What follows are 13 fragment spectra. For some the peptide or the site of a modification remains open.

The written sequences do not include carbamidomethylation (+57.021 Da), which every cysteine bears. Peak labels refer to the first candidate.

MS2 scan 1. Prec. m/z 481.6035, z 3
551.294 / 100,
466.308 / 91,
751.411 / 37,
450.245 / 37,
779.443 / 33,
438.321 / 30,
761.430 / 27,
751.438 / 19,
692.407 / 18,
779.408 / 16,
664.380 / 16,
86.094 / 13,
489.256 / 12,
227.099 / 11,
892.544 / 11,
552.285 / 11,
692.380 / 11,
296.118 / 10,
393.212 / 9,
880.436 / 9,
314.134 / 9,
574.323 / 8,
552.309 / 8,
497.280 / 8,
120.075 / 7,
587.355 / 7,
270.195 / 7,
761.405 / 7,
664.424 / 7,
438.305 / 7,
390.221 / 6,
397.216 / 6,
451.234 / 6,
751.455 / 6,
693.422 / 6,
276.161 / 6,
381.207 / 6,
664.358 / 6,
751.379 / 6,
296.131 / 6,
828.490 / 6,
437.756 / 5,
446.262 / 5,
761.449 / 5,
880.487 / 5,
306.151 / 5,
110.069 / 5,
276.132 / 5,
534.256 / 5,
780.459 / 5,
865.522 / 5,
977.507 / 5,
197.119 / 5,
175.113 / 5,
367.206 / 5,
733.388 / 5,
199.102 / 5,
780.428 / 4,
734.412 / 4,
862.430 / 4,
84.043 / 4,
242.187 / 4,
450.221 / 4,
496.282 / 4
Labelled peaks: 197.119 -> y3²⁺ | 450.245 -> y4 | 551.294 -> y5 | 664.380 -> y6 | 751.411 -> y7 | 880.436 -> y8 | 977.507 -> y9 | 489.256 -> y9²⁺ | 270.195 -> b2 | 466.308 -> b4 | 692.407 -> b6 | 779.443 -> b7 | 390.221 -> b7²⁺ | 733.388 -> y7-H2O | 367.206 -> y7-H2O²⁺ | 862.430 -> y8-H2O | 761.430 -> b7-H2O | 437.756 -> b8-H2O²⁺ | 438.321 -> a4 | 276.132 -> internal-GFA | 314.134 -> internal-PES | 86.094 -> L/I immonium
Leading candidate: RLPVPESITGFAR [firm]

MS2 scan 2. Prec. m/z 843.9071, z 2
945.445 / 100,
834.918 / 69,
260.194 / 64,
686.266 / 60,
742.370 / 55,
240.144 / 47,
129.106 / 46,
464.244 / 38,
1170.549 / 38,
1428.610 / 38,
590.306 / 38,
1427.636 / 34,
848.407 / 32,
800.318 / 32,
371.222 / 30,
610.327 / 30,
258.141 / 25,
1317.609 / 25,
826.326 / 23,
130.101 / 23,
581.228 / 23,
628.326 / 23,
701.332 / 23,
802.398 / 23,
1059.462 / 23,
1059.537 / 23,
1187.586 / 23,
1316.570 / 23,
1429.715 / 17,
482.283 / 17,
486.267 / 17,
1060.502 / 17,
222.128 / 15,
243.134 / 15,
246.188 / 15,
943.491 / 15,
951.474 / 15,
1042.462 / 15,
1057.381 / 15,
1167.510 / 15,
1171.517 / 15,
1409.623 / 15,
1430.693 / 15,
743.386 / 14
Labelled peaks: 260.194 -> y2 | 590.306 -> y5 | 848.407 -> y7 | 945.445 -> y8 | 1316.570 -> y11 | 258.141 -> b2 | 371.222 -> b3 | 628.326 -> b5 | 742.370 -> b6 | 1427.636 -> b12 | 701.332 -> y6-H2O | 1042.462 -> y9-NH3 | 1170.549 -> y10-NH3 | 610.327 -> b5-H2O | 1167.510 -> b10-NH3 | 1409.623 -> b12-H2O | 834.918 -> prec-H2O²⁺
Leading candidate: EKLEQNPEESQDIK [firm]

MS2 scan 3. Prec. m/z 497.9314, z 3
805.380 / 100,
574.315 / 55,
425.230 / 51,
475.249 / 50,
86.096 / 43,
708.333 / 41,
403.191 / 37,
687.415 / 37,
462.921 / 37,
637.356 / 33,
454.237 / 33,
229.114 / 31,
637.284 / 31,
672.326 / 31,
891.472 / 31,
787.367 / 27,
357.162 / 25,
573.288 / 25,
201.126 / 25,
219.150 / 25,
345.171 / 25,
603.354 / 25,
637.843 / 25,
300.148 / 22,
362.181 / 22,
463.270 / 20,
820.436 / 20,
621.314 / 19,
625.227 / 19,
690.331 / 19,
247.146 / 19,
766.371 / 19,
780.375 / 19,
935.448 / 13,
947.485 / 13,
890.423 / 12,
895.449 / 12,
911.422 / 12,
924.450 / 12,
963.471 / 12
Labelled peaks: 637.284 -> y5 | 708.333 -> y6 | 805.380 -> y7 | 403.191 -> y7²⁺ | 247.146 -> b2 | 574.315 -> b5 | 687.415 -> b6 | 690.331 -> y6-H2O | 787.367 -> y7-H2O | 219.150 -> a2 | 475.249 -> internal-FVDL | 86.096 -> L/I immonium
Leading candidate: VFVDLLPATQCTK [good]

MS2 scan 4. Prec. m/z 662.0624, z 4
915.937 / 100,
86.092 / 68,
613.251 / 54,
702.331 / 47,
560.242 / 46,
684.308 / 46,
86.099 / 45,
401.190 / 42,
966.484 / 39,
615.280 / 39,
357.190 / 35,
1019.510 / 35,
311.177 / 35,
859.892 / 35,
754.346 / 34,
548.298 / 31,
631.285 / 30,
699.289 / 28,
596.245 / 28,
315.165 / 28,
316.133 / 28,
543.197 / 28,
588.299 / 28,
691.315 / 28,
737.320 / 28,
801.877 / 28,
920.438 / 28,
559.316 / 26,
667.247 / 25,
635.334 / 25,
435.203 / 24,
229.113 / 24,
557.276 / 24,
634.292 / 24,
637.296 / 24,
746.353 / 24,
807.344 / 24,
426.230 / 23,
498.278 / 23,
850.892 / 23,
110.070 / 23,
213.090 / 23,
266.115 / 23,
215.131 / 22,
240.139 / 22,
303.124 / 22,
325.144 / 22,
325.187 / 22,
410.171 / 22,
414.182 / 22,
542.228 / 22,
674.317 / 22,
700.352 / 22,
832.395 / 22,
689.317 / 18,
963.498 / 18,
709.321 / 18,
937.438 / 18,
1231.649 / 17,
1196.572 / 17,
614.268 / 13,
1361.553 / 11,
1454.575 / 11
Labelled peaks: 548.298 -> y5 | 635.334 -> y6 | 966.484 -> y9 | 709.321 -> y13²⁺ | 801.877 -> y15²⁺ | 915.937 -> y17²⁺ | 560.242 -> b5 | 631.285 -> b6 | 702.331 -> b7 | 542.228 -> b5-H2O | 614.268 -> b6-NH3 | 684.308 -> b7-H2O | 315.165 -> internal-SQV | 110.070 -> H immonium
Leading candidate: CSLQAAAILDANDAHQTETSSSQVK [good]

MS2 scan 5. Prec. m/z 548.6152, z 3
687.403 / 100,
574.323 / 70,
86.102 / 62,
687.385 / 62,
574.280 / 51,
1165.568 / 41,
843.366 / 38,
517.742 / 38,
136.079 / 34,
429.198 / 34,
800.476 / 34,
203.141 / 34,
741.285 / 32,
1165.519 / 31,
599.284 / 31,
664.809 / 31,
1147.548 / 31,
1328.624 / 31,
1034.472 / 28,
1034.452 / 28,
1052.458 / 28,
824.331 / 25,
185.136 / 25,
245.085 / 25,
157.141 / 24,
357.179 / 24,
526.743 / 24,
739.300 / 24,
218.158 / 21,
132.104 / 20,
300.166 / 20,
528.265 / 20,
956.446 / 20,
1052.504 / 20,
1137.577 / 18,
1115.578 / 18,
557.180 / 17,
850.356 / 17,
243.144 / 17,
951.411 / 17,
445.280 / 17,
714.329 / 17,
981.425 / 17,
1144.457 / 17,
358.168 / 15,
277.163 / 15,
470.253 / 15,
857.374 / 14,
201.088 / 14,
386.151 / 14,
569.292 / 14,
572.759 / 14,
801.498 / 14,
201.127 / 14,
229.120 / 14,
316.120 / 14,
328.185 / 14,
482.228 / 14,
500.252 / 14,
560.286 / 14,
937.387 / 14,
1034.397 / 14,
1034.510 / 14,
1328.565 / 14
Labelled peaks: 132.104 -> y1 | 203.141 -> y2 | 741.285 -> b7 | 526.743 -> b10²⁺ | 1165.568 -> b11 | 1328.624 -> b12 | 664.809 -> b12²⁺ | 1034.472 -> b10-H2O | 517.742 -> b10-H2O²⁺ | 1147.548 -> b11-H2O | 574.280 -> b11-H2O²⁺
Leading candidate: ALGSDHCPITLYLAL [good]

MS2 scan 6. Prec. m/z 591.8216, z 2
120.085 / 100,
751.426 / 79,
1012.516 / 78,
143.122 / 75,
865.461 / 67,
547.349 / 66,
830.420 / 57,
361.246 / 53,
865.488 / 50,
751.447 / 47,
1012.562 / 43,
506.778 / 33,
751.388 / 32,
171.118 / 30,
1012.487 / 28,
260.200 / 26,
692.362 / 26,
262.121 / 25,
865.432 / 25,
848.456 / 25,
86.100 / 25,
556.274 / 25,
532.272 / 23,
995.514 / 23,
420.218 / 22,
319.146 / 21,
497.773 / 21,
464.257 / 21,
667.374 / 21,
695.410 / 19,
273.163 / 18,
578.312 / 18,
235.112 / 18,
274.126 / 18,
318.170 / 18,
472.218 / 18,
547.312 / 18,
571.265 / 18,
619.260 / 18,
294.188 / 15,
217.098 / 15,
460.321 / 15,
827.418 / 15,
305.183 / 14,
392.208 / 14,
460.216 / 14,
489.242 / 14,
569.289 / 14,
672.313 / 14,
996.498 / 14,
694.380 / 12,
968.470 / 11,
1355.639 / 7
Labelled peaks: 260.200 -> y2 | 361.246 -> y3 | 460.321 -> y4 | 547.349 -> y5 | 751.426 -> y7 | 865.488 -> y8 | 1012.562 -> y9 | 506.778 -> y9²⁺ | 489.242 -> b5 | 848.456 -> y8-NH3 | 995.514 -> y9-NH3 | 497.773 -> y9-H2O²⁺ | 472.218 -> b5-NH3 | 86.100 -> L/I immonium
Leading candidate: GIFNGFSVTLK [firm]

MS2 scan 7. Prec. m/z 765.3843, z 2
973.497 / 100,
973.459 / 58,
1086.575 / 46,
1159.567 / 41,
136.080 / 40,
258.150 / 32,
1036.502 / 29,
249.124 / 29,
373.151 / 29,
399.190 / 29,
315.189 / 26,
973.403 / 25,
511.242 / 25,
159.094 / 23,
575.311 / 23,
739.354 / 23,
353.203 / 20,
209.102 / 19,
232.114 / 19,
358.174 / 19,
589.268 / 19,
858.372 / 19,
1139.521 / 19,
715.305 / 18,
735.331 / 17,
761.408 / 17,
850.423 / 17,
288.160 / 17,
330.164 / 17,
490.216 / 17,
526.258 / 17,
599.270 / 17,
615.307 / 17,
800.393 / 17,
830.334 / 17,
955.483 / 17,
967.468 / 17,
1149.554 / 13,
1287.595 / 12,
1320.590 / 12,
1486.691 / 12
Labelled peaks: 575.311 -> y5 | 761.408 -> y7 | 973.497 -> y9 | 1086.575 -> y10 | 955.483 -> b9
Leading candidate: SAVWLPDSVLEASR [good]

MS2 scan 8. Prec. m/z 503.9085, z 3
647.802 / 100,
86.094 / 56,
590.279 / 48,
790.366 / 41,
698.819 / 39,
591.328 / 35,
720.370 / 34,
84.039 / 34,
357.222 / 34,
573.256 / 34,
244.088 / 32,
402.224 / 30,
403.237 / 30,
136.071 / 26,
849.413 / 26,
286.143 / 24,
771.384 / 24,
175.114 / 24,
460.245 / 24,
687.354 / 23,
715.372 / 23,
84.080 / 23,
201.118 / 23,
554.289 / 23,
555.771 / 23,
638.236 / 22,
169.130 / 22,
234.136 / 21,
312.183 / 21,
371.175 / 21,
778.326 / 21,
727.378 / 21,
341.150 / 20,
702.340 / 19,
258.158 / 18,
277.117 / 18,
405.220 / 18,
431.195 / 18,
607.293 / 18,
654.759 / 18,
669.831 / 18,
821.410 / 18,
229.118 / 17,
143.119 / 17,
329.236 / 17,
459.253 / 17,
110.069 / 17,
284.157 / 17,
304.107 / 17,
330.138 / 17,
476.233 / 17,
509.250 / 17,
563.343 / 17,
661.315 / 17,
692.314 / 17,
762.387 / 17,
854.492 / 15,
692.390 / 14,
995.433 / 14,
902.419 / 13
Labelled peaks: 590.279 -> y5 | 661.315 -> y6 | 790.366 -> y7 | 357.222 -> b3 | 591.328 -> b5 | 720.370 -> b6 | 849.413 -> b7 | 573.256 -> y5-NH3 | 329.236 -> a3 | 84.080 -> K-NH3 immonium | 86.094 -> L/I immonium
Leading candidate: RSLFSEEAANEEK [good]

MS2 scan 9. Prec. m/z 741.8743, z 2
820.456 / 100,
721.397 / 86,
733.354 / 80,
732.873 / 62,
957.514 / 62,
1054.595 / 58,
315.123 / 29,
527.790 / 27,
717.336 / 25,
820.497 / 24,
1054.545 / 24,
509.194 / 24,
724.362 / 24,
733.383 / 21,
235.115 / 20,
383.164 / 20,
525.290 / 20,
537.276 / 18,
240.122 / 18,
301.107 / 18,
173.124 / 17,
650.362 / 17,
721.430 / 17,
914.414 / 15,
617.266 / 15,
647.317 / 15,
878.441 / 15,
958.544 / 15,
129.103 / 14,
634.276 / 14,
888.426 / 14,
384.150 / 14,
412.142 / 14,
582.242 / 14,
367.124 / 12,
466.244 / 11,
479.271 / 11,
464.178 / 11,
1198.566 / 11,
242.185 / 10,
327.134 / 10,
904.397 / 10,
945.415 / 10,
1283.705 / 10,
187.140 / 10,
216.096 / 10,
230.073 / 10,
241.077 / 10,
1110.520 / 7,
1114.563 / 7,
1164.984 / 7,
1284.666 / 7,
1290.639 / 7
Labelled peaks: 537.276 -> y4 | 650.362 -> y5 | 721.397 -> y6 | 820.456 -> y7 | 957.514 -> y8 | 479.271 -> y8²⁺ | 1054.595 -> y9 | 527.790 -> y9²⁺ | 412.142 -> b4-NH3 | 509.194 -> b5-NH3 | 1290.639 -> b12-H2O | 732.873 -> prec-H2O²⁺ | 733.354 -> prec-NH3²⁺
Leading candidate: QADNPHVALYQAR [firm]

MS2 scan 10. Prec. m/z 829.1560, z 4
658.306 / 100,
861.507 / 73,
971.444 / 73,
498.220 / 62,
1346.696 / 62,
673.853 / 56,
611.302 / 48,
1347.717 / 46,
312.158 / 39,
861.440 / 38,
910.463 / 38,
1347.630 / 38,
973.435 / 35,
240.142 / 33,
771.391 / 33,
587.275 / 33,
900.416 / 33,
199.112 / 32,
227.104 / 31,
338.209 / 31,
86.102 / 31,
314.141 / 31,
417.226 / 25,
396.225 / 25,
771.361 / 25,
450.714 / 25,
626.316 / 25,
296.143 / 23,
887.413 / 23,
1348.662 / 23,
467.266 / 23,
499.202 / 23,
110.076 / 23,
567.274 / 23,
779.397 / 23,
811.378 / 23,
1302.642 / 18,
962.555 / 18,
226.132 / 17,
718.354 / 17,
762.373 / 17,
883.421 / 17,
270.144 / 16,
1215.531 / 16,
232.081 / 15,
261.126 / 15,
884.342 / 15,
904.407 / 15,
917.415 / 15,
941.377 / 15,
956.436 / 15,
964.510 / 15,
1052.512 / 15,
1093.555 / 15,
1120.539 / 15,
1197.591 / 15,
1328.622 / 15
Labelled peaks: 1346.696 -> y14 | 673.853 -> y14²⁺ | 658.306 -> b6 | 771.391 -> b7 | 900.416 -> b8 | 971.444 -> b9 | 270.144 -> internal-ATP | 312.158 -> internal-PVD | 498.220 -> internal-PVDAD | 611.302 -> internal-PVDADL
Leading candidate: CGQQLAIEAPVDADLVSTVPESATPAALAYAGK [tentative]

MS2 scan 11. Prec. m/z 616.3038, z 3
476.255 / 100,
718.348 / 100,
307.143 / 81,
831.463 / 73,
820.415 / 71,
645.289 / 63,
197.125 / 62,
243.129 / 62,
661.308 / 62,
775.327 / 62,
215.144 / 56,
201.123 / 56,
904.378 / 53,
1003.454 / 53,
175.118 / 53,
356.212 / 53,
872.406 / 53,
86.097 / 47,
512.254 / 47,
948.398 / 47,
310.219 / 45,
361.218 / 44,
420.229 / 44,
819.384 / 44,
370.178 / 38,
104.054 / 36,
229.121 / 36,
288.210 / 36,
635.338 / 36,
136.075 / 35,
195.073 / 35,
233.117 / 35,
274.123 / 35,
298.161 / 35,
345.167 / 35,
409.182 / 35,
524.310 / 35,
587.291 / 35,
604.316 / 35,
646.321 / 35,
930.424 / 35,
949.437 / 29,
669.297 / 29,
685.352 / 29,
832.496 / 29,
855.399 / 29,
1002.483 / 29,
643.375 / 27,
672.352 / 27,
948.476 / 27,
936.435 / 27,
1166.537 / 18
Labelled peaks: 175.118 -> y1 | 361.218 -> y3 | 476.255 -> y4 | 604.316 -> y5 | 718.348 -> y7 | 819.384 -> y8 | 356.212 -> b3 | 930.424 -> y9-H2O | 86.097 -> L/I immonium
Leading candidate: ELLELDSVETGGQDSVR [good]

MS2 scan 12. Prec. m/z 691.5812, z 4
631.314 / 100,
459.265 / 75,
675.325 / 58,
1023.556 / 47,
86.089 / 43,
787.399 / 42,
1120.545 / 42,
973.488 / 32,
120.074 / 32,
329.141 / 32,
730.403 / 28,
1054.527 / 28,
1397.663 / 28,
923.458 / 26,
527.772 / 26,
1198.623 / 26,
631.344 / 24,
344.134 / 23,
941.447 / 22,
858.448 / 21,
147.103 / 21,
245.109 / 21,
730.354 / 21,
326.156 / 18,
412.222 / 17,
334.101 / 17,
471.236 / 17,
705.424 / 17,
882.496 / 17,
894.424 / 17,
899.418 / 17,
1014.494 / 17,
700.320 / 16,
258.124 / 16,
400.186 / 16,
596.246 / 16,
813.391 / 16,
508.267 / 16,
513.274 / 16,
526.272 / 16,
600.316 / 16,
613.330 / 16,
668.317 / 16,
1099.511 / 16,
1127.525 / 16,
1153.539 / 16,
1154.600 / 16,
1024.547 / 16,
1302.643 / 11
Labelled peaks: 459.265 -> y4 | 631.314 -> y6 | 787.399 -> y8 | 858.448 -> y9 | 973.488 -> y10 | 1120.545 -> y11 | 941.447 -> b9 | 1054.527 -> b10 | 527.772 -> b10²⁺ | 1397.663 -> b13 | 675.325 -> y13-NH3²⁺ | 813.391 -> b15-H2O²⁺ | 400.186 -> internal-DGNL
Leading candidate: AQALDRDGNLVEDFVFDAGVGDIGNR [good]

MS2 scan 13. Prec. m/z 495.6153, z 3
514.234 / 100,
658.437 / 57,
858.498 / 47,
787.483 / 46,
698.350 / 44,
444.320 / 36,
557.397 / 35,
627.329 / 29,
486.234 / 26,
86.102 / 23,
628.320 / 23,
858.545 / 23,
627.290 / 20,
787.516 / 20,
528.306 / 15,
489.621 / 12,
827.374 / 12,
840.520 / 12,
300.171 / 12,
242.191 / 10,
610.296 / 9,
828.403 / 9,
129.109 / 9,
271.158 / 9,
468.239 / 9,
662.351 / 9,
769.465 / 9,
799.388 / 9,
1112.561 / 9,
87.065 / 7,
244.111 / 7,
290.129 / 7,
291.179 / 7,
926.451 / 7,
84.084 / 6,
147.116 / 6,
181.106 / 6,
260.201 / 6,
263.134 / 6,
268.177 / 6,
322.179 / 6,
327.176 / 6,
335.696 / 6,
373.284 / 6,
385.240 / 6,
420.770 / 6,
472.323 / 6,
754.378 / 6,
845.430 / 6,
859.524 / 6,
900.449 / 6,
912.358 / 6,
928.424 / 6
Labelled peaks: 260.201 -> y2 | 373.284 -> y3 | 444.320 -> y4 | 557.397 -> y5 | 658.437 -> y6 | 787.483 -> y7 | 858.545 -> y8 | 514.234 -> b4 | 627.329 -> b5 | 698.350 -> b6 | 1112.561 -> b10 | 769.465 -> y7-H2O | 385.240 -> y7-H2O²⁺ | 840.520 -> y8-H2O | 420.770 -> y8-H2O²⁺ | 610.296 -> b5-NH3 | 489.621 -> prec-H2O³⁺
Leading candidate: NRNELAETLALLK [firm]

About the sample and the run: Sample source (organism): Homo sapiens. Enzymatic digestion was performed using trypsin. The peptides were measured on TripleTOF 5600.